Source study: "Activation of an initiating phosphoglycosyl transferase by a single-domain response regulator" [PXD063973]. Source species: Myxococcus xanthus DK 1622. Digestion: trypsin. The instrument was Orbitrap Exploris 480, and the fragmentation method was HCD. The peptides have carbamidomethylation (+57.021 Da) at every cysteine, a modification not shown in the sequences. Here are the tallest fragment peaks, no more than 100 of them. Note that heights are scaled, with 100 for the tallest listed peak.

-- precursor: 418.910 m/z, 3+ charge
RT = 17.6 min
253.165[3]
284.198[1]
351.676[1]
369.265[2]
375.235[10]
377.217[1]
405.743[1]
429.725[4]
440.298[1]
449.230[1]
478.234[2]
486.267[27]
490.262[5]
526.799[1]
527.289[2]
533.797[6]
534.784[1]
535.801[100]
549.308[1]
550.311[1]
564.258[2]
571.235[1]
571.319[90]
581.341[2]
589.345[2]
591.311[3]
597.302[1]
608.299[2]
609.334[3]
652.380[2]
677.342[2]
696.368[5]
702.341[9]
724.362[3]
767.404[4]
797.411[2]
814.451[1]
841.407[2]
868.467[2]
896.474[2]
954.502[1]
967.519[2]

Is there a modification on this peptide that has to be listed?
No.

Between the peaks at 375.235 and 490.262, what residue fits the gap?
Gap 115.027: aspartate (D), residue mass 115.027.

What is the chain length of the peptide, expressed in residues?
Residues: 11.

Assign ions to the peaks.
mz,ion
375.235,y3
490.262,y4
702.341,y6
351.676,y6 2+
429.725,y7 2+
486.267,y8 2+
535.801,y9 2+
571.319,y10 2+
284.198,b3
954.502,y8-NH3
526.799,y9-H2O 2+
527.289,y9-NH3 2+
440.298,int AVIR

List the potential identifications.
LAVIRPDDTVR (confidence 99%)

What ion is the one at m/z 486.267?
That's y8 2+ at m/z 486.267, in other words the last 8 residues (IRPDDTVR), charge 2+.

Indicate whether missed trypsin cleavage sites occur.
No.